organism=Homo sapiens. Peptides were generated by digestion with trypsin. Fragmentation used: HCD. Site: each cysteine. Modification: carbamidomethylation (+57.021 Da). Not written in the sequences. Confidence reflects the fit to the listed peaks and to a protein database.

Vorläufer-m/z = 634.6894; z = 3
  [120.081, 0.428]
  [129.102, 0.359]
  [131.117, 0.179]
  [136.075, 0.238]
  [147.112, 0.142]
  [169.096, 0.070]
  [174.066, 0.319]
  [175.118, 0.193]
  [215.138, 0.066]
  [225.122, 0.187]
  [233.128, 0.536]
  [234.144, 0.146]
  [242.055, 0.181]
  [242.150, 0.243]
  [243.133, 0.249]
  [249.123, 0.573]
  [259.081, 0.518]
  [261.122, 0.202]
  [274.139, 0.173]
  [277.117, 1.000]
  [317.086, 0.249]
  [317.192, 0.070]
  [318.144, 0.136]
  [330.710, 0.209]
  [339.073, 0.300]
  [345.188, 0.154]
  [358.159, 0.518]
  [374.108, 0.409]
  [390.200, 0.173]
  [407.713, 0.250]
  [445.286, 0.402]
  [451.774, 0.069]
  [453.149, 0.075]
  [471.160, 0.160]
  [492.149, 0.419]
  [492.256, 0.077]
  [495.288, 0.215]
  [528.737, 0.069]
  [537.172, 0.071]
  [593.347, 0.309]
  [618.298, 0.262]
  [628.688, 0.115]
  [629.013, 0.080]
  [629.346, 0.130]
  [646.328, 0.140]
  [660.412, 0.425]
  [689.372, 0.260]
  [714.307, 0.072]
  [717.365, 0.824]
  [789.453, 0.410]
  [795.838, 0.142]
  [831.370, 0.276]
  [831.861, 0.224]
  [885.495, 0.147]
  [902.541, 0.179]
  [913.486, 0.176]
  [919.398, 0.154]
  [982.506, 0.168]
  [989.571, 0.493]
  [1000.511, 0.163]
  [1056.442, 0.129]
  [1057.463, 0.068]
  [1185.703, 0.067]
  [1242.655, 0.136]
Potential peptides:
1) AERFNVPVSLESKKAAR 99%
Chemical formula: C83H140N26O25 | Calculated monoisotopic mass: 1901.0483 Da | Precursor mass error: -1.0 ppm | Share of listed intensity explained: 39% | Protein match: SAP domain-containing ribonucleoprotein (SARNP, P82979) | Location: 107-123 | Protein's organism: Homo sapiens
Assigned peaks: F immonium (120.081), y1 (175.118), y3 (317.192), y6^2+ (330.710), b7^2+ (407.713), y4 (445.286), y8^2+ (451.774), y9^2+ (495.288), y11^2+ (593.347), b5 (618.298), p-18^3+ (628.688), p-17^3+ (629.013), p-17^3+ 13C (629.346), y6 (660.412), a6 (689.372), b6 (717.365), y7 (789.453), a8 (885.495), y8 (902.541), b8 (913.486), b9-18 (982.506), y9 (989.571), b9 (1000.511), b11 (1242.655)